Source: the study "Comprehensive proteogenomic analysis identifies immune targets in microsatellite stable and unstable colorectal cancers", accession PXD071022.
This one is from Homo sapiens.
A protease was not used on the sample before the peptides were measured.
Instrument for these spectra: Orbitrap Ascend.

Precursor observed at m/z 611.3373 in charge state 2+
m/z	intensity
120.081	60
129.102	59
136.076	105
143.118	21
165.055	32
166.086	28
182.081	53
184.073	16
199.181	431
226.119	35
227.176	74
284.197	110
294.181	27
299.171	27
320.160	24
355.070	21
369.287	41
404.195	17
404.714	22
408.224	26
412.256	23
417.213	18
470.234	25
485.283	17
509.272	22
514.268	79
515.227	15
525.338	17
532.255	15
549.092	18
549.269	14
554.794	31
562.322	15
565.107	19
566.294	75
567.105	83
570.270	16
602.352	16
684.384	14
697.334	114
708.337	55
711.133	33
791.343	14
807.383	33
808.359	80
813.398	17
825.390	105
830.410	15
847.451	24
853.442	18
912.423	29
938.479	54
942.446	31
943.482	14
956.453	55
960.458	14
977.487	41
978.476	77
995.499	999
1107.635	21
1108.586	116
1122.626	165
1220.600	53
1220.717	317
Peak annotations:
995.499 → y9
199.181 → a2
1108.586 → y10
697.334 → y6
284.197 → b3
825.390 → y7
808.359 → y7-NH3
978.476 → y9-NH3
566.294 → y5
227.176 → b2
120.081 → imm(F)
938.479 → y8
977.487 → y9-H2O
807.383 → y7-H2O
554.794 → y10²⁺
166.086 → y1
294.181 → y2
299.171 → GLQ internal
408.224 → y3
412.256 → IGLQ internal
509.272 → y4
404.195 → y7-H2O²⁺
525.338 → b5
549.269 → y5-NH3
Best hit: IIGLQMGTNKF (99%)
Modified residues: none
Calculated mass: 1220.6587 Da
Explained intensity: 61%
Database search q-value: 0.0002
Source protein: Calponin-1 (CNN1, P51911)
Residues: 163-173
Order taken from the database: none